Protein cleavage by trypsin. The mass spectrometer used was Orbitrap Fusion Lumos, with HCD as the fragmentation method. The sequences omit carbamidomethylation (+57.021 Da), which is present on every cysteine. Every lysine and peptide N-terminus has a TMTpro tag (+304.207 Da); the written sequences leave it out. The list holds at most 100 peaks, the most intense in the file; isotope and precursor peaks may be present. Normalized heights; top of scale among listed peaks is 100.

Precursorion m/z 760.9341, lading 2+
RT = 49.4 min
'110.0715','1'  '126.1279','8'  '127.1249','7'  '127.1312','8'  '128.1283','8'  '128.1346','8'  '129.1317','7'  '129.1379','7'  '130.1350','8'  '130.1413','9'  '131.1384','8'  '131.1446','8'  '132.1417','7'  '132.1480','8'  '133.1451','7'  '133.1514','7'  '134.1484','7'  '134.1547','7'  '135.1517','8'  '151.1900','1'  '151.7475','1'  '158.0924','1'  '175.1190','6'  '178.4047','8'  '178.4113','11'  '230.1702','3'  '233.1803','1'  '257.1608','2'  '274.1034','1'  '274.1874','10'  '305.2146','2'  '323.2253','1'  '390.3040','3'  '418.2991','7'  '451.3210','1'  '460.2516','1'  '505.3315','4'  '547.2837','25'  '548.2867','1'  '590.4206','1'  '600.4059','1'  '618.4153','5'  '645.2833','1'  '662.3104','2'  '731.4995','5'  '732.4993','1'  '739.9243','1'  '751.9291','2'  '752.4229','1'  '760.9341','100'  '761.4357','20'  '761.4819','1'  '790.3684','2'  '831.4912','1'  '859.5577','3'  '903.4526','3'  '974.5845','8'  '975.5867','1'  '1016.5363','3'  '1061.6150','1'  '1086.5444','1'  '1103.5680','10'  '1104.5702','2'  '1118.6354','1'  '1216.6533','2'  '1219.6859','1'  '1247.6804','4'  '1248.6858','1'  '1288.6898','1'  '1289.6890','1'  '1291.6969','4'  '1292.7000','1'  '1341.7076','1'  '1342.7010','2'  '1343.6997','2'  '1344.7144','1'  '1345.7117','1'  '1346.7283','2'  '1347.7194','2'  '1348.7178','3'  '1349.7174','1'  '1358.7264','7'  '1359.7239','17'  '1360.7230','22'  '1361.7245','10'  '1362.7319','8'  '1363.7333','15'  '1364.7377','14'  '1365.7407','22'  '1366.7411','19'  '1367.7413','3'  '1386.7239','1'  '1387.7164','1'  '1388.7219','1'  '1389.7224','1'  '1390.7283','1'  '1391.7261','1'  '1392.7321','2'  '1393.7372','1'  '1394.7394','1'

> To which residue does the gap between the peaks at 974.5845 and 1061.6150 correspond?
The distance between the peaks is 87.0305, which fits the residue mass of serine (S), 87.0320.

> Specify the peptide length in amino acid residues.
11 amino acid residues.

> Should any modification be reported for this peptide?
Nope.

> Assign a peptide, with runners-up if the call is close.
- LSLLQDSGEVR (confident, 99%)

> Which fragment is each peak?
126.13 [reporter ion] | 127.12 [reporter ion] | 127.13 [reporter ion] | 128.13 [reporter ion] | 128.13 [reporter ion] | 129.13 [reporter ion] | 129.14 [reporter ion] | 130.14 [reporter ion] | 130.14 [reporter ion] | 131.14 [reporter ion] | 131.14 [reporter ion] | 132.14 [reporter ion] | 132.15 [reporter ion] | 133.15 [reporter ion] | 133.15 [reporter ion] | 134.15 [reporter ion] | 134.15 [reporter ion] | 135.15 [reporter ion] | 158.09 [y1-NH3] | 175.12 [y1] | 257.16 [y2-NH3] | 274.10 [internal-SGE] | 274.19 [y2] | 305.21 [tag ion] | 390.30 [a1] | 418.30 [b1] | 460.25 [y4] | 505.33 [b2] | 547.28 [y5] | 548.29 [y5 isotope] | 590.42 [a3] | 600.41 [b3-H2O] | 618.42 [b3] | 645.28 [y6-NH3] | 662.31 [y6] | 731.50 [b4] | 732.50 [b4 isotope] | 751.93 [p-H2O++] | 760.93 [p++] | 761.44 [p++ isotope] | 790.37 [y7] | 859.56 [b5] | 903.45 [y8] | 974.58 [b6] | 975.59 [b6 isotope] | 1016.54 [y9] | 1061.62 [b7] | 1086.54 [y10-NH3] | 1103.57 [y10] | 1104.57 [y10 isotope] | 1118.64 [b8] | 1219.69 [a9] | 1247.68 [b9] | 1248.69 [b9 isotope]

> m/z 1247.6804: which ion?
m/z 1247.6804 is b9: the first 9 residues (LSLLQDSGE), charge 1+.

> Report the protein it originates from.
Eukaryotic translation initiation factor 5A-1 (EIF5A, P63241), residues 99 to 109.

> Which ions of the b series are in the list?
b1, b2, b3, b4, b5, b6, b7, b8 and b9.